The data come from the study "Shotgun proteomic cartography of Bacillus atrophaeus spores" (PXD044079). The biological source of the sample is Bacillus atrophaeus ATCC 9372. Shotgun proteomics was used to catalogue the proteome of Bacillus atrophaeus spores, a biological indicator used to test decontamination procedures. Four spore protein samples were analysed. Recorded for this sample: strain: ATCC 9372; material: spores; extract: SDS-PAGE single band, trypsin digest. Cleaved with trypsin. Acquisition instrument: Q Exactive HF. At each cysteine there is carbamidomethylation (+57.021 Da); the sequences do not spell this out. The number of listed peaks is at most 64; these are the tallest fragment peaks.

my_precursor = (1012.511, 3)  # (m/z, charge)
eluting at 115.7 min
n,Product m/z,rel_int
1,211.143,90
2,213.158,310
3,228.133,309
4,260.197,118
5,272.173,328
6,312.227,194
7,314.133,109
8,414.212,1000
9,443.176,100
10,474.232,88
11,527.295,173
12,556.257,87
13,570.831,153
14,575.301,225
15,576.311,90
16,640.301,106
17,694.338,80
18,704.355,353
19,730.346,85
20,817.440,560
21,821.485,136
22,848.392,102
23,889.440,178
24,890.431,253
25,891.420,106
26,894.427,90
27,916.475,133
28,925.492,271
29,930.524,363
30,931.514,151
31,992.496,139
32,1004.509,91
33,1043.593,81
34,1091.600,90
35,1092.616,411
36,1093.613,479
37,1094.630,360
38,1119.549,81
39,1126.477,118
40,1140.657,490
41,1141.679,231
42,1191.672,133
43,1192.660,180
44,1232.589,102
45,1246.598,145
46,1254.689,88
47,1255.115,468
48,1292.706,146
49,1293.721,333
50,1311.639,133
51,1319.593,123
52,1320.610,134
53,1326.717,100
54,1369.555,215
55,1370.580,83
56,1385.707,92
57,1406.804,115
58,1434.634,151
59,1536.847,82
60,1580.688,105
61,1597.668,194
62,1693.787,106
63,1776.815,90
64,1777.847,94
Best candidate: NLWLPFTQMKDYDENPLIIESGNGIK
Probability: 90%
PTMs: none; Matched intensity: 38%; Backbone bonds with an ion: 10 of 25; Protein: Adenosylmethionine-8-amino-7-oxononanoate aminotransferase (bioA, A0ABM5M0F2); Protein positions: 11-36; Taxon: Bacillus atrophaeus; Measured neutral mass: 3034.511 Da; Order taken from the database: N1-L2, P5-E14, E20-G24, I25-K26
Ions assigned: y2 +IK 260.197 | y7 704.355 | y8 +I 817.440 | y9 +I 930.524 | y10 +L 1043.593 | y11 +P 1140.657 | y11^2+ 570.831 | y12 +N 1254.689 | y22^2+ 1255.115 | y23^2+ +L 1311.639 | b2 +NL 228.133 | b3 +W 414.212 | b4 +L 527.295 | b14^2+ 891.420 | y22-NH3^2+ 1246.598 | int PFTQ 474.232